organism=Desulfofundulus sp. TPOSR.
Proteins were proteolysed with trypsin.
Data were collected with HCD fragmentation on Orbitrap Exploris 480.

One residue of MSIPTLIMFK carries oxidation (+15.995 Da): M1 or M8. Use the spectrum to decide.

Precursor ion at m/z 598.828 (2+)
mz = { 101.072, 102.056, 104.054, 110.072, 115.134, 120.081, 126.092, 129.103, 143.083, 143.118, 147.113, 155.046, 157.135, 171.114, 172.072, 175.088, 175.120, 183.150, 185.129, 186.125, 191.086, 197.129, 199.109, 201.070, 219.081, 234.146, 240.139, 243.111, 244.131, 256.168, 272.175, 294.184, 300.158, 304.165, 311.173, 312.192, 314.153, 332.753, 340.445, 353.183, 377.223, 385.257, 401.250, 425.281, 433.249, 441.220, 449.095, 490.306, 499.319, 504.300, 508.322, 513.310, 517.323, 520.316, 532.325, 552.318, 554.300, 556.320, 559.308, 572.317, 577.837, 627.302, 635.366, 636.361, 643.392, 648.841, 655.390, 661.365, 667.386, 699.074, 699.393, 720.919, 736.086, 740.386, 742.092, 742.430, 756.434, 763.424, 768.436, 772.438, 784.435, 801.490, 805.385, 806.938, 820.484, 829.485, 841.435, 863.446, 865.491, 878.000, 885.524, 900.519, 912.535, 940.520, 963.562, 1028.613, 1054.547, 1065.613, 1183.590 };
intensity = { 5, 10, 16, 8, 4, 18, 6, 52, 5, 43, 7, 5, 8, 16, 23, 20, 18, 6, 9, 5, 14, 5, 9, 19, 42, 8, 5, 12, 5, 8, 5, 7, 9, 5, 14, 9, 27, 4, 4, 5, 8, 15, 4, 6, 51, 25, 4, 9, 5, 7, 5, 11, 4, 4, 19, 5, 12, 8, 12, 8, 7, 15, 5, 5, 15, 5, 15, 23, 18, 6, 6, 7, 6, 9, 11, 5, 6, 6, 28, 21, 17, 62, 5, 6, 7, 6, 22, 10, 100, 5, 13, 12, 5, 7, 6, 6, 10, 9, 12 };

M8 accounts for b2 at 219.081, y7++ at 433.249 and y7 at 865.491, which M1 cannot do. The modification resides on M8; written in full, MSIPTLIM(ox)FK.

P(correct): 0.99
Assignments: 147.113 (y1), 294.184 (y2), 441.220 (y3), 554.300 (y4), 667.386 (y5), 768.436 (y6), 865.491 (y7), 433.249 (y7++), 1065.613 (y9), 219.081 (b2), 756.434 (b7), 129.103 (y1-H2O), 377.223 (y3-CH4SO), 490.306 (y4-CH4SO), 801.490 (y7-CH4SO), 401.250 (y7-CH4SO++), 201.070 (b2-H2O), 314.153 (b3-H2O), 191.086 (a2), 304.165 (a3), 312.192 (internal-IPT), 425.281 (internal-IPTL), 572.317 (internal-PTLIM(ox)), 104.054 (immonium M), 120.081 (immonium F)